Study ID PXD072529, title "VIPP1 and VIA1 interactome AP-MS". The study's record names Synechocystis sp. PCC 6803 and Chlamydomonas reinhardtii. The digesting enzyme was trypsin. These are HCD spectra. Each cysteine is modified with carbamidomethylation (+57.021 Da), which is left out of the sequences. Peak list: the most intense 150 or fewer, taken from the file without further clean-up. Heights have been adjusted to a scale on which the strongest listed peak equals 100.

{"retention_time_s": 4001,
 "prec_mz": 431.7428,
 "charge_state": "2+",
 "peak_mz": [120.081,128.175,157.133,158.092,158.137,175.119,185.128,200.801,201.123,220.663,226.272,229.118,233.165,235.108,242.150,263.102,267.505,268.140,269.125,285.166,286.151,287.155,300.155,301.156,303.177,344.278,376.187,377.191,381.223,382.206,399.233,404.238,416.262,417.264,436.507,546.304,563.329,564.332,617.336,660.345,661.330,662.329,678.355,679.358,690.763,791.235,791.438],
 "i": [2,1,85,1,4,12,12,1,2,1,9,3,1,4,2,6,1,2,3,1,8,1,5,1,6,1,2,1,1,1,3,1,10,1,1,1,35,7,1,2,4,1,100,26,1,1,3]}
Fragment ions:
175.12: y1 +R
303.18: y2 +Q
563.33: y4 +LF
678.36: y5 +D
791.44: y6 +L
185.13: b2 +AL
300.16: b3 +D
158.09: y1-17
285.17: y2-18
286.15: y2-17
546.30: y4-17
660.35: y5-18
661.33: y5-17
157.13: a2
201.12: int LD-28
229.12: int LD
376.19: int DLF
120.08: Imm-F
158.14: a2 isotope
287.16: y2-17 isotope
301.16: b3 isotope
377.19: int DLF isotope
564.33: y4 isotope
662.33: y5-17 isotope
679.36: y5 isotope
Rank 1: ALDLFQR
Estimated confidence: 80%
Alternatives: ALDFLQR, 15%
The order of two neighbouring residues is in doubt.
Measured neutral mass: 861.471 Da